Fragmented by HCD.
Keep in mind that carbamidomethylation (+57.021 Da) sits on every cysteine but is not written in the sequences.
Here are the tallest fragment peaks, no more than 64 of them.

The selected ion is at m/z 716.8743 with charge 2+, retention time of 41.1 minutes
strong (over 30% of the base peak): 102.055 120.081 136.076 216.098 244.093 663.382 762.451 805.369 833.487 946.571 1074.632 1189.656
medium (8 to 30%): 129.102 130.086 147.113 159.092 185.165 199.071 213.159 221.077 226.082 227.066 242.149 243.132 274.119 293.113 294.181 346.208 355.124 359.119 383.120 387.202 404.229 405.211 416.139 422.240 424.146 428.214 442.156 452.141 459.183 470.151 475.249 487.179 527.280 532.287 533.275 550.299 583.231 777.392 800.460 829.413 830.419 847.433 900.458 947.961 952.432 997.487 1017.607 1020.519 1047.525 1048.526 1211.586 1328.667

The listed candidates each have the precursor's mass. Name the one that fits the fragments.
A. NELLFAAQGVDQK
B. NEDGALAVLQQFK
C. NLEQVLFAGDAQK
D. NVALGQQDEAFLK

Selected: B, NEDGALAVLQQFK.

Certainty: confident, 99%
Peak labels: 102.055 imm(E), 120.081 imm(F), 129.102 y1-H2O, 130.086 y1-NH3, 147.113 y1, 185.165 int(VL-CO), 213.159 int(VL), 216.098 a2, 226.082 b2-H2O, 227.066 b2-NH3, 242.149 int(LQ), 244.093 b2, 294.181 y2, 359.119 b3, 404.229 y3-H2O, 405.211 y3-NH3, 416.139 b4, 422.240 y3, 459.183 a5, 470.151 b5-NH3, 487.179 b5, 532.287 y4-H2O, 533.275 y4-NH3, 550.299 y4, 583.231 b6-NH3, 663.382 y5, 762.451 y6, 833.487 y7, 946.571 y8, 1017.607 y9, 1074.632 y10, 1189.656 y11